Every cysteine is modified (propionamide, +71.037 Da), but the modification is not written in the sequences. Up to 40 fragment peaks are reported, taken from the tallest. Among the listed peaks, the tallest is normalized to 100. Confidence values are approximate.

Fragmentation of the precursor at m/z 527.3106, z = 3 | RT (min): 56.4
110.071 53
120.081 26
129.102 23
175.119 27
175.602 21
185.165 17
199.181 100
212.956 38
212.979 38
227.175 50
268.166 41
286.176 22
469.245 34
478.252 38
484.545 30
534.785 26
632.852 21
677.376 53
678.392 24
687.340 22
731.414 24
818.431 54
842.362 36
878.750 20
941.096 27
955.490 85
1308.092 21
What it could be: {"LLATLLHSSQLVER": 0.90}
PTMs: none | Elemental formula: C70H122N20O21 | Theoretical neutral mass: 1578.9093 Da | Mass error: +0.4 ppm | Intensity explained: 65% | Backbone bonds with an ion: 6 of 13 | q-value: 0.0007 | Protein: NCBP2 antisense 2 (head to head) (NCBP2AS2, A0ABI0NZ07) | Protein's organism: Bos taurus | Precursor neutral mass: 1578.910 Da | Residues the ladder does not order: A3-L5, S9-E13
What each peak is:
110.071 53 Imm-H
120.081 26 ?
129.102 23 ?
175.119 27 y1
175.602 21 ?
185.165 17 ?
199.181 100 a2
212.956 38 ?
212.979 38 ?
227.175 50 b2
268.166 41 int(LAT-H2O)
286.176 22 int(LAT)
469.245 34 y8-H2O++
478.252 38 y8++
484.545 30 ?
534.785 26 y9++
632.852 21 y11-H2O++
677.376 53 y12++
678.392 24 ?
687.340 22 ?
731.414 24 y6
818.431 54 y7
842.362 36 ?
878.750 20 ?
941.096 27 ?
955.490 85 y8
1308.092 21 ?

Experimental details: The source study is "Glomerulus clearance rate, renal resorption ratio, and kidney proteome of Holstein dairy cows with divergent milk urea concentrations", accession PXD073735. Sample species: Bos taurus. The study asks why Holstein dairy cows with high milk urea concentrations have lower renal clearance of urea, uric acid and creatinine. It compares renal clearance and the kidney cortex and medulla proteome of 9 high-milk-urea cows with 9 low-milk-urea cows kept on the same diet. Recorded for this sample: strain: German Holstein; material: kidney cortex and medulla; medium: total mixed ration, 15% crude protein. Protein cleavage by trypsin. The instrument in this experiment was Q Exactive HF.